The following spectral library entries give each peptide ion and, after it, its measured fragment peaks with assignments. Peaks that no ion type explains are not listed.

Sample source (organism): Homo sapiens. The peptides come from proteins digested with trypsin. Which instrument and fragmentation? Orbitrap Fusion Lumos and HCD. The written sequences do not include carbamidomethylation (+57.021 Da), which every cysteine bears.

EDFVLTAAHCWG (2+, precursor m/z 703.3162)
159.093 11 imm(W)
217.083 13 a2+
227.068 29 b2-H2O+
245.078 100 b2+
280.142 10 internal AAH
369.137 16 internal AHC
374.137 30 b3-H2O+
381.191 25 internal TAAH
392.148 85 b3+
422.153 24 y3+
440.174 13 internal AAHC
463.222 13 a4+
473.206 18 b4-H2O+
491.217 16 b4+
559.212 54 y4+
630.249 22 y5+
701.287 28 y6+
802.334 65 y7+
915.419 82 y8+
1014.488 22 y9+
P(correct): 0.99